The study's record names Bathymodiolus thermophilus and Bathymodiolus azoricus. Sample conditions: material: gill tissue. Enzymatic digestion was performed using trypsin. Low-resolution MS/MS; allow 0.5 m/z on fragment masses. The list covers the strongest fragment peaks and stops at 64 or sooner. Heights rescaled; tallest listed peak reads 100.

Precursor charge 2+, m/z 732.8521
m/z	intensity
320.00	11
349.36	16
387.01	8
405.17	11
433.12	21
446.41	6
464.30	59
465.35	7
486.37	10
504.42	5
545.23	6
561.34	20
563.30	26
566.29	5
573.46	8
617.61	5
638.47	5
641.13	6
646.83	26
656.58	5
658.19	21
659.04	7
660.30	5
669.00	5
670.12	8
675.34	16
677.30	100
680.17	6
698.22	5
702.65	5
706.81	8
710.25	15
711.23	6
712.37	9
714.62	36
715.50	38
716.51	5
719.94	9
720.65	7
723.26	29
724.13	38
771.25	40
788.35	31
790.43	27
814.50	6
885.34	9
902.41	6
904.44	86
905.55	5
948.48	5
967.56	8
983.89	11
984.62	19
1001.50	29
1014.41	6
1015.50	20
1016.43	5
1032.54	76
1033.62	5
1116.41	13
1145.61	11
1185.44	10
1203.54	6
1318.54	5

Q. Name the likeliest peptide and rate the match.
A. GDFIQNLNVDSDK 99%

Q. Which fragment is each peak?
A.
m/z 677.30: y6
m/z 904.44: y8
m/z 1032.54: y9
m/z 464.30: y4
m/z 724.13: precursor-18^2
m/z 788.35: b7
m/z 1001.50: b9
m/z 790.43: y7
m/z 646.83: y11^2
m/z 563.30: y5
m/z 433.12: b4
m/z 561.34: b5
m/z 1015.50: y9-17
m/z 349.36: y3
m/z 675.34: b6
m/z 1116.41: b10
m/z 320.00: b3
m/z 1145.61: y10
m/z 405.17: a4
m/z 885.34: b8-17
m/z 573.46: y10^2
m/z 465.35: y4 isotope
m/z 902.41: b8
m/z 545.23: y5-18
m/z 1014.41: y9-18
m/z 1203.54: b11
m/z 1033.62: y9 isotope
m/z 1016.43: y9-17 isotope
m/z 1318.54: b12
m/z 660.30: y6-17
m/z 905.55: y8 isotope

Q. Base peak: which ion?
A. At m/z 677.30: y6, corresponding to the last 6 residues (NVDSDK), charge 1+.

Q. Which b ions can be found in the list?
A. b3, b4, b5, b6, b7, b8, b9, b10, b11 and b12.